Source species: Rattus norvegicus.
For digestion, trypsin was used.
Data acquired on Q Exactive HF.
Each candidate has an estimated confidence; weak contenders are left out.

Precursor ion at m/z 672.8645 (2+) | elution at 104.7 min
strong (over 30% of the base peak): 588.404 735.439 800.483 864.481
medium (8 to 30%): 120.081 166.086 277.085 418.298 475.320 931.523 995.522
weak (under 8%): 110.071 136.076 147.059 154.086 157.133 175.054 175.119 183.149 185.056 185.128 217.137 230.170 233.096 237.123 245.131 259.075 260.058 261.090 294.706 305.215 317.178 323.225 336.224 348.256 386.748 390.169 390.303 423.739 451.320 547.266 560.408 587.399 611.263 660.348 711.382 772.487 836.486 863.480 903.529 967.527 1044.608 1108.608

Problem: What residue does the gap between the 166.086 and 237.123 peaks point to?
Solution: It works out to 71.037, which fits alanine (A) (residue mass 71.037).

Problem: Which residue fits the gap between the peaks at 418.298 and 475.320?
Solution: The gap is 57.022, which matches glycine (G), residue mass 57.021.

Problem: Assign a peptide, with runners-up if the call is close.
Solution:
  [TMTpro]-LGLM[Oxidation]EMIAF: almost certain

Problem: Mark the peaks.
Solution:
y1	166.086
y2	237.123
b1	418.298
b2	475.320
b3	588.404
b4	735.439
b5	864.481
b6	995.522
b7	1108.608
b5-CH4SO	800.483
b6-CH4SO	931.523
b7-CH4SO	1044.608
a1	390.303
a3	560.408
a5	836.486
a6	967.527
int. IA-CO	157.133
int. IA	185.128
int. MI-CO	217.137
int. EM-CO	233.096
int. MI	245.131
int. M[Oxidation]E-H2O	259.075
int. EM	261.090
int. M[Oxidation]E	277.085
int. LM[Oxidation]E	390.169
imm. F	120.081
cleaved tag	305.215

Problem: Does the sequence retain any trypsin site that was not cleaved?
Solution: No.

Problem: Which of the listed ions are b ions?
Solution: b1, b2, b3, b4, b5, b6 and b7.

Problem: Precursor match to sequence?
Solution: Calculated m/z 672.8650 implies an error of -0.7 ppm.